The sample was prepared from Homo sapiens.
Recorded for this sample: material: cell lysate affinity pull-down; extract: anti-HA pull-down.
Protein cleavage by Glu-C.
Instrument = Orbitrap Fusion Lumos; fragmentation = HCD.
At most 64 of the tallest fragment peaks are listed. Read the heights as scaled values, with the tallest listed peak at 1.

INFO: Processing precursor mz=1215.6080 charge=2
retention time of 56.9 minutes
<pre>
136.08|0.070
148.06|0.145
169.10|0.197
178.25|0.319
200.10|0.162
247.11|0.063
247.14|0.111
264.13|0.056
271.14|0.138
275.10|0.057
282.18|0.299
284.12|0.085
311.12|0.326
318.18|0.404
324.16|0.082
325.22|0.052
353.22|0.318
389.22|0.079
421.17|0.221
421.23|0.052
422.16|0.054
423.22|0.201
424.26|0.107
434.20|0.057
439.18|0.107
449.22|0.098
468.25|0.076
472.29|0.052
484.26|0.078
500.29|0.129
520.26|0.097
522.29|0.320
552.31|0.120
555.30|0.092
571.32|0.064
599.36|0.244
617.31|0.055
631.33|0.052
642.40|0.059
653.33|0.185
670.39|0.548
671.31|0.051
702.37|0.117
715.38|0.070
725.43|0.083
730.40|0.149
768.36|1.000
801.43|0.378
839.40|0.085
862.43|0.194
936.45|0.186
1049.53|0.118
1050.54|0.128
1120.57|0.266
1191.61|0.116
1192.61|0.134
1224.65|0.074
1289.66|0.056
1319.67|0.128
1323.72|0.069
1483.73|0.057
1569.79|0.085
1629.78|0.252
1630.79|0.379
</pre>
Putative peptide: FVAMPALAPPEVVMDPALAAQYE
Posterior probability: 90%
PTMs: none; Monoisotopic mass: 2429.2011 Da; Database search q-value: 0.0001; Residues whose order the peaks leave open: F1-V2, P5-A6, P9-D15, P16-A20
Ion assignments:
m/z 318.18: b3
m/z 1630.79: y15 M+1
m/z 801.43: b8
m/z 311.12: y2
m/z 522.29: int PPEVV
m/z 353.22: int PALA
m/z 282.18: int PAL
m/z 1629.78: y15
m/z 421.17: y3-H2O
m/z 423.22: int PPEV
m/z 862.43: y8
m/z 653.33: int PPEVVM
m/z 730.40: b7
m/z 148.06: y1
m/z 271.14: int AAQ
m/z 552.31: int PALAAQ
m/z 247.14: b2
m/z 439.18: y3
m/z 424.26: int PALAA
m/z 449.22: b4
m/z 284.12: int DPA
m/z 324.16: int PPE
m/z 136.08: imm. Y
m/z 434.20: int AAQY
m/z 617.31: b6
m/z 422.16: y3-NH3
m/z 421.23: a4